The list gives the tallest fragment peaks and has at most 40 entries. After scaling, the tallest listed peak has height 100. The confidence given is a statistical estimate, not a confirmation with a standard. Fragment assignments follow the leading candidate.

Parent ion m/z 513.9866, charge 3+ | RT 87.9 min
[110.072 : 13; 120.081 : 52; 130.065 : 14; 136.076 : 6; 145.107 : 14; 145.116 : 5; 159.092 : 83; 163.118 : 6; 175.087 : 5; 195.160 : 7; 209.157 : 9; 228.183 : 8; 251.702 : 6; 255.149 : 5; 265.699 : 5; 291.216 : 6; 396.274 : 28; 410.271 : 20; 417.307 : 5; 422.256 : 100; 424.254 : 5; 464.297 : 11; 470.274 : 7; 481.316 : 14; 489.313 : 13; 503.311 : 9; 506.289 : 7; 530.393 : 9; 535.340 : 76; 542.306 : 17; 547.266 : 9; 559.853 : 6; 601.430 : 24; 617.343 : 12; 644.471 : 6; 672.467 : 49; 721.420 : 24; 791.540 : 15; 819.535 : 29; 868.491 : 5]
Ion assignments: 291.216 y1 +K[+144.1021], 422.256 y2 +M, 535.340 y3 +L, 721.420 y4 +W, 868.491 y5 +F, 417.307 b1 +[+144.1021]-K[+144.1021], 209.157 b1(2+), 530.393 b2 +L, 265.699 b2(2+), 601.430 b3 +A, 672.467 b4 +A, 819.535 b5 +F, 410.271 b5(2+), 503.311 b6(2+) +W, 559.853 b7(2+) +L, 644.471 a4, 791.540 a5, 120.081 imm F, 159.092 imm W
Ranked matches:
#1 [+144.1021]-K[+144.1021]LAAFWLMK[+144.1021]: 0.99
Mods: an iTRAQ 4-plex tag on the N-terminus, an iTRAQ 4-plex tag on K1 and an iTRAQ 4-plex tag on K9
Monoisotopic mass: 1538.9372 Da
Precursor mass error: +0.5 ppm
Explained intensity: 72%
Bond coverage: 8 of 8
Observed mass: 1538.938 Da
Stretches of unproven order: none

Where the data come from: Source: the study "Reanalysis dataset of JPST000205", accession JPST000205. Sample: Homo sapiens. Experimental condition: strain: HCT116; material: cells; health: colorectal cancer; itraq mix: metastatic clone (116, 117) vs non-metastatic parent clone (114, 115). The protein sample was treated with trypsin for digestion. Measured on LTQ Orbitrap Velos.